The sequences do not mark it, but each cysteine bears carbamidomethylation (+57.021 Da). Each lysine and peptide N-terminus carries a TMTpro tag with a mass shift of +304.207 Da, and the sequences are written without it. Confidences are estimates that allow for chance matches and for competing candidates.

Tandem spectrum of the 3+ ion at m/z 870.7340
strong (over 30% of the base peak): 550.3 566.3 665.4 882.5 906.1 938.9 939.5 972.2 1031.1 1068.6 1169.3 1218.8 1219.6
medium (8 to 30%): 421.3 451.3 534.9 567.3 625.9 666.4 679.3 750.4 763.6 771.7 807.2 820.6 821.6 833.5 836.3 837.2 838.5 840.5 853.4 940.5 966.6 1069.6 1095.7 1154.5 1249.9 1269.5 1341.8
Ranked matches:
1) LM(ox)AGFVECLDCEDAEEFVR 99%
Modified residues: oxidation on M2
Monoisotopic mass: 2609.1773 Da
Share of listed intensity explained: 55%
Bonds covered: 11 of 18
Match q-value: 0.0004
Organism: Homo sapiens
Neutral mass: 2609.180 Da
Order not fixed by the main ion series: L1-F5, C8-L9, C11-D13
Peaks accounted for:
421.3: y3
534.9: b7^2
550.3: y4
665.4: a4
679.3: y5
750.4: y6
771.7: y12^2
836.3: y13^2
840.5: b5
939.5: b6
940.5: b6 iso1
966.6: b14^2
1031.1: b15^2
1068.6: b7
1069.6: b7 iso1
1095.7: b16^2
1154.5: y9
1169.3: b17^2
1218.8: b18^2
1269.5: y10
1341.8: b9

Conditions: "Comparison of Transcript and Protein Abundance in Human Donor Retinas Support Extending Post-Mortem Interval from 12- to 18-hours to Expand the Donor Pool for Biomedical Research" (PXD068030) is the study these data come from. The sample material stems from Homo sapiens. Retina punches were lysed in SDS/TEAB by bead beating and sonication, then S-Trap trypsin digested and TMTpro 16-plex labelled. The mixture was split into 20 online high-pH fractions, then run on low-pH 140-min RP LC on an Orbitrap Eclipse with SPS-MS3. Sample conditions: material: retina (macular punch inferior to fovea); mixed in multiplex: post-mortem interval 12 h and 18 h, 7 donors; fraction: high pH fraction 20% acetonitrile. Enzyme: trypsin. The measurements used Orbitrap Eclipse as the mass spectrometer and CID for fragmentation. Fragment masses are of low resolution, good to about 0.5 m/z.